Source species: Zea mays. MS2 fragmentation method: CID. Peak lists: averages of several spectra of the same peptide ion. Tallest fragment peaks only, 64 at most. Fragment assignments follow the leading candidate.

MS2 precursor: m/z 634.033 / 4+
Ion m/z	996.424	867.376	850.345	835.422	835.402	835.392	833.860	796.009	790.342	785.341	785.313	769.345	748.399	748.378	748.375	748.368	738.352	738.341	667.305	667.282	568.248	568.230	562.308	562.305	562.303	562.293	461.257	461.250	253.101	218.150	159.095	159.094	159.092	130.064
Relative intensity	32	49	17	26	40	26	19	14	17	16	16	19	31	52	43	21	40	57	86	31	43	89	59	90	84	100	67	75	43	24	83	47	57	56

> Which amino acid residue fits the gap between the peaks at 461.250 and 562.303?
Spacing 101.053 -> threonine (T), residue mass 101.048.

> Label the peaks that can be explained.
mz,ion
218.150,y2 +AK
461.250,y4 +GW
562.303,y5 +T
748.378,y6 +W
835.402,y7 +S
769.345,y13^2+
833.860,y14^2+ +E
568.230,b5
667.305,b6 +V
738.341,b7 +A
867.376,b8 +E
996.424,b9 +E
785.341,b14^2+
159.092,Imm-W

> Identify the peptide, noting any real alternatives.
TDVHDVAEESNKDEESWTGWAK
ID confidence: 0.99